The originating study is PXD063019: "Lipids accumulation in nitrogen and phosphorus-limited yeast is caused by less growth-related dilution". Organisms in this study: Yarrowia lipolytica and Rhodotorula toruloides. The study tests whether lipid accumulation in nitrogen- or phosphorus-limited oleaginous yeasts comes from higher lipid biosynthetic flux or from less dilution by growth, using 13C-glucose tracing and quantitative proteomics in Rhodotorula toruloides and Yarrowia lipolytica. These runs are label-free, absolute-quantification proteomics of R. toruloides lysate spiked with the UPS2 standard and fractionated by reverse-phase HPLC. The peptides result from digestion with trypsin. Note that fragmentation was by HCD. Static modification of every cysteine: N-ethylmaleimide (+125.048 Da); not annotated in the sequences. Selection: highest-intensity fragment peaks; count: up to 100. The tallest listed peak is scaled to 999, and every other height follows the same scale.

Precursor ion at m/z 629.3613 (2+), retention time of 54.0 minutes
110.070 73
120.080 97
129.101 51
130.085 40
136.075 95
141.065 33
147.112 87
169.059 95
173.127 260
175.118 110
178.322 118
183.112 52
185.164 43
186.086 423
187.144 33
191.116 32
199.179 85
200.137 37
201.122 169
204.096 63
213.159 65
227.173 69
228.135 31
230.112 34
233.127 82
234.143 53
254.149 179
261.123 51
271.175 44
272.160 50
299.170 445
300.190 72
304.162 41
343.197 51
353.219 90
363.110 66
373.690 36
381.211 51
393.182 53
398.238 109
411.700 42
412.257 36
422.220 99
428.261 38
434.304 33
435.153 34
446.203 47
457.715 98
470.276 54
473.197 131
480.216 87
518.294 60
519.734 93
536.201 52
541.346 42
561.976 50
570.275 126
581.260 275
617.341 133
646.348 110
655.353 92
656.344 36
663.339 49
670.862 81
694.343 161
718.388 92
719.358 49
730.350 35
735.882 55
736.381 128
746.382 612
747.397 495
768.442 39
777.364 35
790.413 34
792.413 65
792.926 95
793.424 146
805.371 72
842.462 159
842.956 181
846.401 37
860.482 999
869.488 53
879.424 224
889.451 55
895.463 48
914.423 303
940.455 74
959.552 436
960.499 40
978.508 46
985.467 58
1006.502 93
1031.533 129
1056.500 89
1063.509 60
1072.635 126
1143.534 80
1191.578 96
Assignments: 175.118 -> y1 +R | 304.162 -> y2 +E | 518.294 -> y4 +TI | 646.348 -> y5 +Q | 747.397 -> y6 +T | 860.482 -> y7 +L | 959.552 -> y8 +V | 1072.635 -> y9 +L | 186.086 -> b2 +AN | 299.170 -> b3 +L | 398.238 -> b4 +V | 842.462 -> y7-18 | 169.059 -> b2-17 | 381.211 -> b4-17 | 271.175 -> a3 | 343.197 -> internal-LTQ
Best hit: ANLVLTQTIER
Reliability: firm
Mods: none
Backbone bonds with an ion: 8 of 10
Taxon: Rhodotorula toruloides
Cleavage: one end was not made by the enzyme
Residues whose order the peaks leave open: A1-N2, T8-I9